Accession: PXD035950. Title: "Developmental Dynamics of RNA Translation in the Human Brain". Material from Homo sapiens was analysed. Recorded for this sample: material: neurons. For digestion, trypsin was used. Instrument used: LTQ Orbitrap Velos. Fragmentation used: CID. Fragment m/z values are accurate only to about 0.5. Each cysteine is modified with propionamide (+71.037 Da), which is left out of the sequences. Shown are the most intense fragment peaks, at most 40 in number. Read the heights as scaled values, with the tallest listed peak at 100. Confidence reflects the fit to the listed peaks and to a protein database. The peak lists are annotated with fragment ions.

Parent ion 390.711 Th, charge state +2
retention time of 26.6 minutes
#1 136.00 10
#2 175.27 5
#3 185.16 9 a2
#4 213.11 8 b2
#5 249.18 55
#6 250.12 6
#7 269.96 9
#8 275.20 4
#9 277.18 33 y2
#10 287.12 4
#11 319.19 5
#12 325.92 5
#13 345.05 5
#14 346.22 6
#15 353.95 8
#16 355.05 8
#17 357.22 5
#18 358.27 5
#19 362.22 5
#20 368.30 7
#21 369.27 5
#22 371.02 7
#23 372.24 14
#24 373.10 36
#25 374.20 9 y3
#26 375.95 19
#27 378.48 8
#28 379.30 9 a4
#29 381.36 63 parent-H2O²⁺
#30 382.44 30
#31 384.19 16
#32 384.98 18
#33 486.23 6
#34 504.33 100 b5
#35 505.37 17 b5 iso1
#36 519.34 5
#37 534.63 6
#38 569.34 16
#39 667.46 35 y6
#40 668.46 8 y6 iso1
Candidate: LVPPPEE
Chance of being right: 0.80
Also possible: none